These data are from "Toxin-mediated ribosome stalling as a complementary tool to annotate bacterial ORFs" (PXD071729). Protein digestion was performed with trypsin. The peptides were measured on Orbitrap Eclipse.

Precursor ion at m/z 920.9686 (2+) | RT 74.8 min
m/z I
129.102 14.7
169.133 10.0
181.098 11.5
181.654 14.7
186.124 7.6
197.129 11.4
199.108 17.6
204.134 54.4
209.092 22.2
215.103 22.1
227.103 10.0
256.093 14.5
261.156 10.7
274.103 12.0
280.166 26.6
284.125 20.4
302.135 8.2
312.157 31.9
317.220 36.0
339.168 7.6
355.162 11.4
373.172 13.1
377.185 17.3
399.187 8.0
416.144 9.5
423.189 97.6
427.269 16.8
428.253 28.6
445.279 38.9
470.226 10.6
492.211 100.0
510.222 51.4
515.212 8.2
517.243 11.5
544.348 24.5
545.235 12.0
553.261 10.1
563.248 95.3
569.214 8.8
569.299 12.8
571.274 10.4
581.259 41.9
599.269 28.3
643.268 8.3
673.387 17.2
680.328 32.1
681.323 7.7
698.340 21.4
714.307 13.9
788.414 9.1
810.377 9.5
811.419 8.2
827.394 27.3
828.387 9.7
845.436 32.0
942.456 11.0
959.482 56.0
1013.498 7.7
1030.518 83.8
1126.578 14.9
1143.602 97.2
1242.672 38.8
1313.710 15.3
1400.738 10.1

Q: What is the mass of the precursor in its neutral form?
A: Mass (neutral) 1839.923 Da, computed as (m/z − 1.00728) × 2.

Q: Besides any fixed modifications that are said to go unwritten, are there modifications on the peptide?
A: No, none to report.

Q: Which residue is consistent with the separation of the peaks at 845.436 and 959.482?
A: The gap amounts to 114.046; the matching residue is asparagine (N) at residue mass 114.043.

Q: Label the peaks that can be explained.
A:
y1-H2O	129.10
internal-PV-CO	169.13
y2-H2O	186.12
internal-PV	197.13
a2	199.11
y2	204.13
b2-H2O	209.09
internal-VD	215.10
b2	227.10
internal-DSA-H2O	256.09
internal-DSA	274.10
internal-VDS-H2O	284.13
internal-VDS	302.14
internal-PVD	312.16
y3	317.22
internal-VDSA	373.17
internal-PVDS	399.19
internal-NGDE	416.14
b4-H2O	423.19
y4-H2O	427.27
y4-NH3	428.25
y4	445.28
internal-PVDSA	470.23
b5-H2O	510.22
y5	544.35
a6	571.27
b6-H2O	581.26
b6	599.27
y6	673.39
b7-H2O	680.33
b7	698.34
y7	788.41
b8	811.42
y8	845.44
y9-NH3	942.46
y9	959.48
y10-NH3	1013.50
y10	1030.52
y11-NH3	1126.58
y11	1143.60
y12	1242.67
y13	1313.71
y14	1400.74

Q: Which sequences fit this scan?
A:
#1 EPVDSAVLANGDEVQIGK: almost certain

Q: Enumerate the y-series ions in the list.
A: y2, y3, y4, y5, y6, y7, y8, y9, y10, y11, y12, y13 and y14.

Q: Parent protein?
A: Glycogen accumulation regulator GarA (garA, P9WJA9), residues 124 to 141.